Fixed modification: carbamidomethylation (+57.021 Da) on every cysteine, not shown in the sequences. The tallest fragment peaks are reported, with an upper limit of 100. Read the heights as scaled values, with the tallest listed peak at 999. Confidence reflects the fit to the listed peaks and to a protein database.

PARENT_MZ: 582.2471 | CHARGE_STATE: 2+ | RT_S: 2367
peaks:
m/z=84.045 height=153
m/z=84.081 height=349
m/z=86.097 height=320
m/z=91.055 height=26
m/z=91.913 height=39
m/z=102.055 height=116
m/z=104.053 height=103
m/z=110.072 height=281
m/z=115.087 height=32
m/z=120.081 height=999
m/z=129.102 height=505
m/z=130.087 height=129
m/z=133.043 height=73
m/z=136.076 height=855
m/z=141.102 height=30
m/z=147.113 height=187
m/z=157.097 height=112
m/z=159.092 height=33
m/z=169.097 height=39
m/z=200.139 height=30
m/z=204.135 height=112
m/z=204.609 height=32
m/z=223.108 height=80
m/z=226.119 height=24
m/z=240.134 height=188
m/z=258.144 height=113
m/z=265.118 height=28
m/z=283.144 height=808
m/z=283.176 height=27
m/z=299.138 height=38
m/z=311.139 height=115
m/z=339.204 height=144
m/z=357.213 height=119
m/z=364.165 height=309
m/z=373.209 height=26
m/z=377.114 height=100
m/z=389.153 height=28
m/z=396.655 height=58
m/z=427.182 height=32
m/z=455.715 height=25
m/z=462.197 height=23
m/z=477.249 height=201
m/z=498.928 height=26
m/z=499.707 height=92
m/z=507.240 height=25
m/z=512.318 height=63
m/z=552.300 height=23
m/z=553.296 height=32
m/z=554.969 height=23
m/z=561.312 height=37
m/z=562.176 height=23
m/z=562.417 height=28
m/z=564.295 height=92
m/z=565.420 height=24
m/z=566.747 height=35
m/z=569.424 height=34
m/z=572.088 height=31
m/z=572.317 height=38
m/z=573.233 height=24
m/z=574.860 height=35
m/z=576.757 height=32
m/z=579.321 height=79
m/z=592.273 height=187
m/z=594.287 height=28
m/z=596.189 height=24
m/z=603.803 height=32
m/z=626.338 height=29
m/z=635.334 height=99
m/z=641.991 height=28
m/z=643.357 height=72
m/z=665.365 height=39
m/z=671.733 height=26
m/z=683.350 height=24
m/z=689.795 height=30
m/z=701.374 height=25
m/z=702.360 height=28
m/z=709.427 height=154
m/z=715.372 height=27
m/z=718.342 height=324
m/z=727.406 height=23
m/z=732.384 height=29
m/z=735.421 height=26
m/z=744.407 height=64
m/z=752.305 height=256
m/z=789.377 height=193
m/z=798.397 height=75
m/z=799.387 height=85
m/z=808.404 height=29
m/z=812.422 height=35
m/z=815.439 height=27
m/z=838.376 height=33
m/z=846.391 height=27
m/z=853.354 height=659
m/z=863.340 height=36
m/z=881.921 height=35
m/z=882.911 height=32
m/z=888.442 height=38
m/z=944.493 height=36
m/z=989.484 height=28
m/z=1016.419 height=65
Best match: FYTCDICGK
Confidence in the match: almost certain, 99%
Backbone bonds with an ion: 8 of 8; From protein: Zinc finger protein 322 (ZNF322, Q6U7Q0); Location: 126-134; Order not fixed by the main ion series: none
Labelled peaks: 84.081 imm. K-17, 86.097 imm. L/I, 120.081 imm. F, 129.102 y1-18, 130.087 y1-17, 133.043 imm. C(cam), 136.076 imm. Y, 147.113 y1, 204.135 y2, 265.118 int YT, 283.144 a2, 311.139 b2, 364.165 y3, 377.114 int TCD, 427.182 y7(2+), 477.249 y4, 499.707 y8-18(2+), 592.273 y5, 752.305 y6, 853.354 y7, 1016.419 y8

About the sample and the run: The sample under study is from Homo sapiens. Recorded for this sample: strain: U2OS; treatment: untreated; time: 0 h; extract: His10-SUMO-2 conjugate purification (denaturing). Cleavage enzyme: trypsin. The spectra were recorded with HCD fragmentation.